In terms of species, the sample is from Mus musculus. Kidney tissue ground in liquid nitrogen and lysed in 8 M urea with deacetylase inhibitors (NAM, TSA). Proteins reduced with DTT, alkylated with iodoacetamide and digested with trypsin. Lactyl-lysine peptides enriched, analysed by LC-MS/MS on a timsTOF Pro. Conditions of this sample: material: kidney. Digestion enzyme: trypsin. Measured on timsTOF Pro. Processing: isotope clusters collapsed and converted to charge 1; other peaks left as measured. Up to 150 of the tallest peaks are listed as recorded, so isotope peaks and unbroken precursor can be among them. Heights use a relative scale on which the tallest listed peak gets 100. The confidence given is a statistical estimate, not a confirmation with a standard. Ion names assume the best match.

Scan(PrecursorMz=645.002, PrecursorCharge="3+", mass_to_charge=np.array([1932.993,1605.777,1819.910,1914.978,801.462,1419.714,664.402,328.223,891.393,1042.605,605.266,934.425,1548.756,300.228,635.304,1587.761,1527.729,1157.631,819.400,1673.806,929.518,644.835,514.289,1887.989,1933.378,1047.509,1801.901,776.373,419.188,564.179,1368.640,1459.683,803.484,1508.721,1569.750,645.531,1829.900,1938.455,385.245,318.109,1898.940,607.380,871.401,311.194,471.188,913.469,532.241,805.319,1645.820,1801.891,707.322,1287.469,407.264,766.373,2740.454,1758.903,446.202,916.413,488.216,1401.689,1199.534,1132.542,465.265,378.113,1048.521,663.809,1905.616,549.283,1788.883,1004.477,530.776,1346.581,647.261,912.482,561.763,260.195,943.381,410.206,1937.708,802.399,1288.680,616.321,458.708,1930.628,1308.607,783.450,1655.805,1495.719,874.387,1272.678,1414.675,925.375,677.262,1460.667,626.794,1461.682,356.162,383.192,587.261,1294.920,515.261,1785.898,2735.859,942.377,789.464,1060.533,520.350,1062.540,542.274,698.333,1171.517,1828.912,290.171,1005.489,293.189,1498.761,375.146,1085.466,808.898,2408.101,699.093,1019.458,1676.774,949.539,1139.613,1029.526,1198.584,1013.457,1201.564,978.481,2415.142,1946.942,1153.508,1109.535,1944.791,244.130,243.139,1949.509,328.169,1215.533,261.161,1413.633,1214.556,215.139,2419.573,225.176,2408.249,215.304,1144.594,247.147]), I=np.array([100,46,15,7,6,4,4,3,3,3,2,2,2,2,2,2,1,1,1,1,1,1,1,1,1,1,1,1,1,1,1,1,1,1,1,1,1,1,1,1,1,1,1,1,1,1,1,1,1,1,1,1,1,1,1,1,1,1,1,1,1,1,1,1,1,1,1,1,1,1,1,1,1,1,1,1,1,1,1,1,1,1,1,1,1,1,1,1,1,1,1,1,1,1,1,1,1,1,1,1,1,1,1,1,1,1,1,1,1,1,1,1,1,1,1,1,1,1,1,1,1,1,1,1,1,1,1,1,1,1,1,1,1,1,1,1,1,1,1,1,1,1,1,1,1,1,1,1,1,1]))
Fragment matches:
260.195 y2
261.161 int(LF)
300.228 a2
311.194 b2-NH3
328.223 b2
378.113 int(MMD)
385.245 b3
407.264 y3
446.202 b7^2+
465.265 y8^2+
488.216 int(MDLQ)
514.289 b4
520.350 y4
532.241 int(K(+86.04)GEM)
607.380 y5
626.794 b10-NH3^2+
635.304 b10^2+
663.809 b11^2+
664.402 y6
707.322 b12^2+
766.373 y13-NH3^2+
776.373 b6
783.450 y7-H2O
801.462 y7
891.393 b7
929.518 y8
1004.477 b8
1005.489 b8 13C
1042.605 y9
1132.542 b9
1139.613 y10-H2O
1157.631 y10
1288.680 y11
1308.607 b11-H2O
1419.714 y12
1508.721 b13-H2O
1548.756 y13
1587.761 y14-H2O
1605.777 y14
1655.805 b14-H2O
1673.806 b14
1801.901 y15-H2O
1819.910 y15
1932.993 prec
Likeliest peptide: LK(+86.04)GEMMDLQHGSLFLK (fairly confident)
Modified residues: hydroxyisobutyrylation on K2 | Formula: C86H141N21O25S2 | Backbone bonds with an ion: 14 of 15 | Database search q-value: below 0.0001 | Protein: L-lactate dehydrogenase A chain (Ldha, P06151) | Taxon: Mus musculus | Stretches of unproven order: L15-K16